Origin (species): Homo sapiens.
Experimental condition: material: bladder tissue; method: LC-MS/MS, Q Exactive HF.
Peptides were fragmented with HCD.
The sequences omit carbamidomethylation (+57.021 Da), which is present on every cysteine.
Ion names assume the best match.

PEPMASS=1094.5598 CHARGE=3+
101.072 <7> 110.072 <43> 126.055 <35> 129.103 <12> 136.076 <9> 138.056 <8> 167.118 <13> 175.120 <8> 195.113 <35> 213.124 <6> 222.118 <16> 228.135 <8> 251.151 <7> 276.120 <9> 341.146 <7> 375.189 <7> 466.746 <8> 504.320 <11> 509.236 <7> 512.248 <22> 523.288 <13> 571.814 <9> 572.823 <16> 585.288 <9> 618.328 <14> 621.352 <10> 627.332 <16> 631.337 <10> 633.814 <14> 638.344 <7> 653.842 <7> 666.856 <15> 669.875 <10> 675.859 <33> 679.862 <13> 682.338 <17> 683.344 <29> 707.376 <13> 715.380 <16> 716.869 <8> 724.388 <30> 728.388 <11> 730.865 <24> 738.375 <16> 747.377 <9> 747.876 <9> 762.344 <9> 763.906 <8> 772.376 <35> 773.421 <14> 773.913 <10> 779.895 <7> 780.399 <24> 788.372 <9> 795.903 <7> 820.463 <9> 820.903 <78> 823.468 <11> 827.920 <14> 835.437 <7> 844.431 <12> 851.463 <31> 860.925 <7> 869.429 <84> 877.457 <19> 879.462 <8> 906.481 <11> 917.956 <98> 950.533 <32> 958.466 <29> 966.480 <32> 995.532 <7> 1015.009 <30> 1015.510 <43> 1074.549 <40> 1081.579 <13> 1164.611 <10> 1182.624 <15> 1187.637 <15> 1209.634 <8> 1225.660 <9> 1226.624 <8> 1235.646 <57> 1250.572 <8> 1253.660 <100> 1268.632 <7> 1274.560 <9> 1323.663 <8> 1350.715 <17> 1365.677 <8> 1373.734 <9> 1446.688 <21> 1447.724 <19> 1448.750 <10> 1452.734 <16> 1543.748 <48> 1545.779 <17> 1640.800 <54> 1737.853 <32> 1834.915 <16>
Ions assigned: {"y2 +QE": 276.120, "y3 +V": 375.189, "y4 +H": 512.248, "y6 +SY": 762.344, "y8 +PV": 958.466, "y10 +YE": 1250.572, "y12 +PV": 1446.688, "y13 +P": 1543.748, "y13 2+": 772.376, "y14 +P": 1640.800, "y14 2+": 820.903, "y15 +P": 1737.853, "y15 2+": 869.429, "y16 +P": 1834.915, "y16 2+": 917.956, "y17 2+ +P": 966.480, "y18 2+ +P": 1015.009, "b6": 738.375, "b7 +L": 851.463, "b8 +V": 950.533, "b9 +M": 1081.579, "b10 +T": 1182.624, "b11 +A": 1253.660, "b11 2+": 627.332, "b12 +P": 1350.715, "b12 2+": 675.859, "b13 2+ +P": 724.388, "y15-NH3 2+": 860.925, "b2-NH3": 213.124, "b10-H2O": 1164.611, "b11-H2O": 1235.646, "b11-H2O 2+": 618.328, "b12-H2O 2+": 666.856, "b13-H2O 2+": 715.380, "b14-H2O 2+": 763.906, "a7": 823.468, "a11": 1225.660, "internal PP-CO": 167.118, "internal PP": 195.113, "internal VQ": 228.135, "internal LH": 251.151, "internal EELH": 509.236, "internal PPPVYE": 683.344, "Imm-Q": 101.072, "Imm-H": 110.072, "Imm-Y": 136.076, "y18 2+ M+1": 1015.510}
Suggested sequence: TKEELHLVMTAPPPPPPPVYEPVSYHVQE
Match confidence: 99%
Calculated mass: 3280.6478 Da
Source protein: Ezrin (EZR, P15311)
Residues: 459-487
Residues the ladder does not order: T1-H6, P18-V19, Y20-E21, P22-V23, S24-Y25, Q28-E29